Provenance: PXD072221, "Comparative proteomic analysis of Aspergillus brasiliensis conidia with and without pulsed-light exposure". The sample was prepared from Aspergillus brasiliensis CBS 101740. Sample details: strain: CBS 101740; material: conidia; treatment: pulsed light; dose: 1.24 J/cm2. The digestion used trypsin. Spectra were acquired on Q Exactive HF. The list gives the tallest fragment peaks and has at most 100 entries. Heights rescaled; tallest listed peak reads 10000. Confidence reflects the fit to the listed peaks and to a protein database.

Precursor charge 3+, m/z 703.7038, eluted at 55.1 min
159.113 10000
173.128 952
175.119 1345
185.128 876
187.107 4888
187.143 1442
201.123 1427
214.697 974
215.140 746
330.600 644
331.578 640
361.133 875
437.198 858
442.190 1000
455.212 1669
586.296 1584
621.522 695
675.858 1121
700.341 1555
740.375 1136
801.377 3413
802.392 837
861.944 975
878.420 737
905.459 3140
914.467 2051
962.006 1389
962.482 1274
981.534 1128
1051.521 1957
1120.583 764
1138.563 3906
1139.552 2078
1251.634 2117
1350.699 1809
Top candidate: SVLSGDTVVLSHITNPGQER (99%)
Modifications: none
Chemical formula: C89H149N27O32
Calculated mass: 2108.0862 Da
Mass error: +1.6 ppm
Backbone bonds with an ion: 12 of 19
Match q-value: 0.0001
Neutral mass: 2108.090 Da
Order not fixed by the main ion series: S1-V2, G5-V8, P16-E19
Matched peaks: a(2) = 159.113 | b(2) = 187.107 | y(10) = 1138.563 | y(7) = 801.377 | y(17)^2 = 905.459 | y(11) = 1251.634 | y(8) = 914.467 | y(9) = 1051.521 | y(12) = 1350.699 | y(5) = 586.296 | y(6) = 700.341 | int(IT-CO) = 187.143 | int(LS) = 201.123 | y(18)^2 = 962.006 | y(1) = 175.119 | y(12)^2 = 675.858 | y(16)^2 = 861.944 | int(LS-CO) = 173.128 | int(SGDT) = 361.133 | int(IT) = 215.140